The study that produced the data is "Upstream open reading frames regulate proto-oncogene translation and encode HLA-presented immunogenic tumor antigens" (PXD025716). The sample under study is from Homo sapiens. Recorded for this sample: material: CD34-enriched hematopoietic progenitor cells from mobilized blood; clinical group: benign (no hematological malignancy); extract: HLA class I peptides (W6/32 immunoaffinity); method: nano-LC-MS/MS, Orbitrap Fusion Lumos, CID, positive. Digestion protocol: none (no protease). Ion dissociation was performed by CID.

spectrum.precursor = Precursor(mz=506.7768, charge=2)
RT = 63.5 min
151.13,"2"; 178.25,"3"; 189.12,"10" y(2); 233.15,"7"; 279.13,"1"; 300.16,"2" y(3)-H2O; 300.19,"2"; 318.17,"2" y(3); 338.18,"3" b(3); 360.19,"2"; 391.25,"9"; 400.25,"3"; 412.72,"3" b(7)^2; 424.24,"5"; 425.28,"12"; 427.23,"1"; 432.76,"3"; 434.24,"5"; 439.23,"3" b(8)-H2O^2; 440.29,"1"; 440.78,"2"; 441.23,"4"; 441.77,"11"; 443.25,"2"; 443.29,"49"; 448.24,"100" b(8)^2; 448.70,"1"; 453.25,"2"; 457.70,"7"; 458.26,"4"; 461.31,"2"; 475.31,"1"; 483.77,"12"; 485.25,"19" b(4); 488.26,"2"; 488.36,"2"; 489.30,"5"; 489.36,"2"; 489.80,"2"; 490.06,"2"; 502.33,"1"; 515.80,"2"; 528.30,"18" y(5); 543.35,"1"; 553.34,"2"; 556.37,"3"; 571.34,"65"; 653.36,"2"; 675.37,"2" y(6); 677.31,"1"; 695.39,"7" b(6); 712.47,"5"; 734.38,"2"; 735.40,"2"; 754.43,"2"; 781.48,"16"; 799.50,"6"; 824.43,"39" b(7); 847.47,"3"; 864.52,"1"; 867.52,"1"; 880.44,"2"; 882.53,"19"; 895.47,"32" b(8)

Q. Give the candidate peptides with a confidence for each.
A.
#1 SHLFPLEAV 0.99
Likely interfering peptide: KLSEIPLTL (2+), giving y(2) 233.15, y(4) 443.29, b(4) 458.26, y(5) 556.37, b(5) 571.34, b(7) 781.48, b(8) 882.53